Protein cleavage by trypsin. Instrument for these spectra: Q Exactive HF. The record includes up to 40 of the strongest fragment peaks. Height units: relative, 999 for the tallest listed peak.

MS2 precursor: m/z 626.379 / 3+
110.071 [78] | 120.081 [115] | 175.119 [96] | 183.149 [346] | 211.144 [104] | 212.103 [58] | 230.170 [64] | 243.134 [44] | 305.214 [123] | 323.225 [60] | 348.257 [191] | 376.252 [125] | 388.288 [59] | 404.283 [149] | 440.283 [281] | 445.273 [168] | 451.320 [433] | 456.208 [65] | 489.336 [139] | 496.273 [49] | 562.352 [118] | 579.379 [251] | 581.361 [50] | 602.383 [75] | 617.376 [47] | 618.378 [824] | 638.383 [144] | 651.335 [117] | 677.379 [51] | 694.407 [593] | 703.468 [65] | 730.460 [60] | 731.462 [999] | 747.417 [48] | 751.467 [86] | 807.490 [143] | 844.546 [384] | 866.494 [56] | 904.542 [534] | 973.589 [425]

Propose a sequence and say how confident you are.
{"[TMTpro]-ALELLEPIDQK[TMTpro]": "very high, 99%"}

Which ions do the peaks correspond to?
451.320 = y1, 579.379 = y2, 694.407 = y3, 807.490 = y4, 904.542 = y5, 376.252 = b1, 489.336 = b2, 618.378 = b3, 731.462 = b4, 844.546 = b5, 973.589 = b6, 562.352 = y2-17, 677.379 = y3-17, 348.257 = a1, 703.468 = a4, 183.149 = internal PI-28, 211.144 = internal PI, 243.134 = internal LE, 305.214 = whole tag

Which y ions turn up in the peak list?
y1, y2, y3, y4 and y5.

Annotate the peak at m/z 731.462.
The peak at m/z 731.462 is the ion b4, which here means the first 4 residues (ALEL), charge 1+.